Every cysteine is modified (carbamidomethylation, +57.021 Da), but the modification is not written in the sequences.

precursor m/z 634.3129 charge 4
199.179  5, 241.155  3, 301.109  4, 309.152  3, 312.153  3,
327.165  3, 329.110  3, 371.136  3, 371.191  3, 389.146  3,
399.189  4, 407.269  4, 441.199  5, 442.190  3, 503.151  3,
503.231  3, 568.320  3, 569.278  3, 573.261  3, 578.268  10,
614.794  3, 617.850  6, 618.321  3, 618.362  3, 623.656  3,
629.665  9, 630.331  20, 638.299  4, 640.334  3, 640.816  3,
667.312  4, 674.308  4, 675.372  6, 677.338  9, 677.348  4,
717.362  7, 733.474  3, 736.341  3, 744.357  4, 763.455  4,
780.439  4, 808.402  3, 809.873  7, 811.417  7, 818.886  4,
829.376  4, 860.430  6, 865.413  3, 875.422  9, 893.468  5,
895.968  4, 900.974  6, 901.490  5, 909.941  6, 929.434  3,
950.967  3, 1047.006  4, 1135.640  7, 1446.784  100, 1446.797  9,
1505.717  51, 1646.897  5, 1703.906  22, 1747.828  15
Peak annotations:
y4	578.268
y5	677.348
y12	1505.717
y14	1747.828
y15 2+	909.941
y18 3+	736.341
b16 2+	929.434
y12-H2O 2+	744.357
y14-H2O 2+	865.413
a2	199.179
internal DSW-H2O	371.136
internal DSW	389.146
Ranking:
1. ILTDSWALEPEDKDMIVMYHK (prob. 0.90)
Modifications: none
Formula: C114H176N26O35S2
Error: -0.3 ppm
Explained intensity: 24%
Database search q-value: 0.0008
Source protein: Saccharopine dehydrogenase, NADP-dependent (SAMN05444388_101580, A0A1M5GVA2)
Residues: 343-363
Observed mass: 2533.222 Da
Order not shown by the fragments: I1-T3, D4-W6, L8-E9, P10-I16, M18-K21

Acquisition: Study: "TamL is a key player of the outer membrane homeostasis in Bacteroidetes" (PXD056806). Species of origin: Flavobacterium johnsoniae. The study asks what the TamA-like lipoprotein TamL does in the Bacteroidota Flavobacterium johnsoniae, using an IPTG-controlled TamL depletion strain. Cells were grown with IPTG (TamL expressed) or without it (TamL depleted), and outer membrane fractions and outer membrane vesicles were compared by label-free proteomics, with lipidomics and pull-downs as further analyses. Conditions of this sample: medium: CYE medium. The protein sample was treated with trypsin for digestion. The mass spectrometer was timsTOF Pro.